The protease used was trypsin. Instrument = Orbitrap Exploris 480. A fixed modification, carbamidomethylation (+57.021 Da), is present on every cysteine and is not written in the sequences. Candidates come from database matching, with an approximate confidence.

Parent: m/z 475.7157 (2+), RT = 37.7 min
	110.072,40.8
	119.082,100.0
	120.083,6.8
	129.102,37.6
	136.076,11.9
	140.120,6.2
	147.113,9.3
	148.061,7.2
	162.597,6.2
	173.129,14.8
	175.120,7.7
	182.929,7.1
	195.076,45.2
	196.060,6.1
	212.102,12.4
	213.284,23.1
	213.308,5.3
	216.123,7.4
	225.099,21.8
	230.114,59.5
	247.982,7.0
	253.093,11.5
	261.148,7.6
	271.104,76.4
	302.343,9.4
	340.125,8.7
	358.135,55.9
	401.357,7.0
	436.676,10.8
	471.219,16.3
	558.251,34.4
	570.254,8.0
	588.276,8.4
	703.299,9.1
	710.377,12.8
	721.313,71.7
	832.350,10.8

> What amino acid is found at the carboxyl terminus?
Aspartate, symbol D.

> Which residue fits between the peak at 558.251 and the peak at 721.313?
Gap 163.062: tyrosine (Y), residue mass 163.063.

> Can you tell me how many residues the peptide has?
8 residues in total.

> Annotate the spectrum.
  271.10 y2
  721.31 y6
  230.11 b2
  358.14 y3
  110.07 imm. H
  558.25 y5
  225.10 internal-SH
  471.22 y4
  212.10 b2-H2O
  136.08 imm. Y
  253.09 y2-H2O
  832.35 y7-NH3
  703.30 y6-H2O
  340.13 y3-H2O

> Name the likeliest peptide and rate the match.
TQYSLSHD
Match probability: 0.99

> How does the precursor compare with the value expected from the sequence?
Computed m/z 475.7143, giving +2.9 ppm error.

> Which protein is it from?
C-1-tetrahydrofolate synthase, cytoplasmic (ADE3, P07245), residues 879 to 886; it is shared, with other genes numbering 1.

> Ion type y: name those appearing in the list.
y2, y3, y4, y5 and y6.

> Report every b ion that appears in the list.
b2.